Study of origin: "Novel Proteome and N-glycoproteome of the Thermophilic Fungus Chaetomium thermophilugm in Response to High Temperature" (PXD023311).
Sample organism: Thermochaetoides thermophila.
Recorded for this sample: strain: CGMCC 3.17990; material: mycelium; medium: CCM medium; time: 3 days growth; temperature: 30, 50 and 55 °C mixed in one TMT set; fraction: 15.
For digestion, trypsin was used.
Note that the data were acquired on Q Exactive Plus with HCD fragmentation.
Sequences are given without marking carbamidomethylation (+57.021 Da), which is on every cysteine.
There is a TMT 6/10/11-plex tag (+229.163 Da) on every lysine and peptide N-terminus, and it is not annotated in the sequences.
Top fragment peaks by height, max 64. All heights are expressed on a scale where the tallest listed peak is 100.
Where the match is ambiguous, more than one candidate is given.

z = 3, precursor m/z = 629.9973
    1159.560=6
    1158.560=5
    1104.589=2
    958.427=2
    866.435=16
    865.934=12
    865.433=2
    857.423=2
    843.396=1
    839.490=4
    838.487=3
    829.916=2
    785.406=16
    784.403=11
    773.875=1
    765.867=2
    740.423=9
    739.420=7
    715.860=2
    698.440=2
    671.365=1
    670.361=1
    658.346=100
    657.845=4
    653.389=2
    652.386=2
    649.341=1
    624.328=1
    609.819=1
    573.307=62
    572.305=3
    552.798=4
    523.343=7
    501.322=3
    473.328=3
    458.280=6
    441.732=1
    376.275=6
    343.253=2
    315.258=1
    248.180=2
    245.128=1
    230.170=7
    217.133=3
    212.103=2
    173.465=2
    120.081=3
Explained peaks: no assignments
Potential peptides: not identified